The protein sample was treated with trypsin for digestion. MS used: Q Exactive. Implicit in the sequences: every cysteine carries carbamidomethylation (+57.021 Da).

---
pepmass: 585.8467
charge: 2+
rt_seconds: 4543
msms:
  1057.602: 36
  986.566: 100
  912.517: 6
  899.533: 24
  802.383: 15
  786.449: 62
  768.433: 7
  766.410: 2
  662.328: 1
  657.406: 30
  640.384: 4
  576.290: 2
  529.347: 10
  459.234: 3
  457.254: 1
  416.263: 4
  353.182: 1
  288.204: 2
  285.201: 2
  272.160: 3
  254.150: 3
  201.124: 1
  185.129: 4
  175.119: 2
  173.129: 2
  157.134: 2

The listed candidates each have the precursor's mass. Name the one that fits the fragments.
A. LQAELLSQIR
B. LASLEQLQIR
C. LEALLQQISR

Pick B, LASLEQLQIR. The matched b and y ions number 4 for A, 11 for B and 2 for C.

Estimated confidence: confident, 99%
Peak annotations: 157.134 a2; 173.129 internal SL-CO; 175.119 y1; 185.129 b2; 201.124 internal SL; 254.150 b3-H2O; 272.160 b3; 288.204 y2; 416.263 y3; 529.347 y4; 640.384 y5-NH3; 657.406 y5; 768.433 y6-H2O; 786.449 y6; 899.533 y7; 986.566 y8; 1057.602 y9